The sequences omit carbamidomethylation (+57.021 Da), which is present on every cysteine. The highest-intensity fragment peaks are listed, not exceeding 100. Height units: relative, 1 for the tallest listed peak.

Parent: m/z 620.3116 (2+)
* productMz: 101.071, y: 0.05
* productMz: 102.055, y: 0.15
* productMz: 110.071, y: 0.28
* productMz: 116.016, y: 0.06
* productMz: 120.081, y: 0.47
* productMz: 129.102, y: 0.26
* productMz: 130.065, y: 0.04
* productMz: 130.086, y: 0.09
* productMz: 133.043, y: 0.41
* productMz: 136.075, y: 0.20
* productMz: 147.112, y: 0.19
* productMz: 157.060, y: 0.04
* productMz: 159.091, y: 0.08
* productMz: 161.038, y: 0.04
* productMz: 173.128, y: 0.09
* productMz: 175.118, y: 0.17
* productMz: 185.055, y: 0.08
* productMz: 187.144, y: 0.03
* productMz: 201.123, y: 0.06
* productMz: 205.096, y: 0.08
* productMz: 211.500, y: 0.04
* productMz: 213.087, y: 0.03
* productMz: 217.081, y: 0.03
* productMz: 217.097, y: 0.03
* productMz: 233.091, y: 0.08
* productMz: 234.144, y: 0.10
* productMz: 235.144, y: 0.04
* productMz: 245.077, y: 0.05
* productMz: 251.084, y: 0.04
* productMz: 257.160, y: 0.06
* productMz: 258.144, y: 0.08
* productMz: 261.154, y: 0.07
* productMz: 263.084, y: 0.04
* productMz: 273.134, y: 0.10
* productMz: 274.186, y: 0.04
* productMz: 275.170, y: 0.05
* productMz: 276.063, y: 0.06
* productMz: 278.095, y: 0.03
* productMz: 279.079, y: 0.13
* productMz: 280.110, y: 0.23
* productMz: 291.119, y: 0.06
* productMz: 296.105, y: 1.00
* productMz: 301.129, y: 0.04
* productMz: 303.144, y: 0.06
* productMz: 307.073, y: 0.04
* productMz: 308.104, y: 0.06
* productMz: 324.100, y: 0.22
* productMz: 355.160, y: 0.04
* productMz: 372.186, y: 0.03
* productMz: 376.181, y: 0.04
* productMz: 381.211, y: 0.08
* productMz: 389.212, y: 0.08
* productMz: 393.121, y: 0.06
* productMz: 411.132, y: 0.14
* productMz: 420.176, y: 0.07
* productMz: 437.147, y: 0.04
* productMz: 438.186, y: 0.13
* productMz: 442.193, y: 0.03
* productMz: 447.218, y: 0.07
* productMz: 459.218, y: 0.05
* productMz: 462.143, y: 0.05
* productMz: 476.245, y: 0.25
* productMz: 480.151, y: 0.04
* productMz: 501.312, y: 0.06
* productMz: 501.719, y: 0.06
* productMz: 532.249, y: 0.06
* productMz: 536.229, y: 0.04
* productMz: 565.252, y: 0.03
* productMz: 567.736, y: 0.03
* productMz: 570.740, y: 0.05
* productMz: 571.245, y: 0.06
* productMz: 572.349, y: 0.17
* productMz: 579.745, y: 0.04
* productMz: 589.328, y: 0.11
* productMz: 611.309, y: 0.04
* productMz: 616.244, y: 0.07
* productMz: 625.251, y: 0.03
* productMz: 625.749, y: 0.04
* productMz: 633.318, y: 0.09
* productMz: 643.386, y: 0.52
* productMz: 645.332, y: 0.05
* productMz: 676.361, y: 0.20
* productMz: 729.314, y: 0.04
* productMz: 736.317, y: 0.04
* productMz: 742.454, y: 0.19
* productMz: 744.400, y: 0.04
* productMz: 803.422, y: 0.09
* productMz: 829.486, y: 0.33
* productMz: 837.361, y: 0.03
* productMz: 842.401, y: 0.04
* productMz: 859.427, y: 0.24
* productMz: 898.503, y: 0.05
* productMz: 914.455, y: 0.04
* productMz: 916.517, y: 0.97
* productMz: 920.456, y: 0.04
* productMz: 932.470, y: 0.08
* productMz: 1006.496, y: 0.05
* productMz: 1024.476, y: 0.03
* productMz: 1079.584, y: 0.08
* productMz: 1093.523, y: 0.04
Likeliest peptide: CYSSVAANLVR 99%
Matched intensity: 44%
Backbone bonds with an ion: 9 of 10
Residues whose order the peaks leave open: N8-L9
Fragment assignments:
  175.118 y1
  274.186 y2
  501.312 y4
  572.349 y5
  643.386 y6
  742.454 y7
  829.486 y8
  916.517 y9
  1079.584 y10
  324.100 b2
  411.132 b3
  257.160 y2-NH3
  898.503 y9-H2O
  393.121 b3-H2O
  480.151 b4-H2O
  133.043 a1
  296.105 a2
  611.309 precursor-H2O++
  258.144 internal SVA
  136.075 Imm-Y
Looks chimeric with: NWHPGHLCCSFCDESLSNQK [z=4] - y1 147.112, y2 275.170, b2 301.129, y3 389.212, b3 438.186, y4 476.245, y5 589.328, y6 676.361, b6 729.314, b7 842.401

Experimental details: Origin (species): Actinia fragacea. The sample: material: nematocysts; extract: SDT buffer protein extract, trypsin digest. Protease used: trypsin. The spectra were recorded on Q Exactive HF.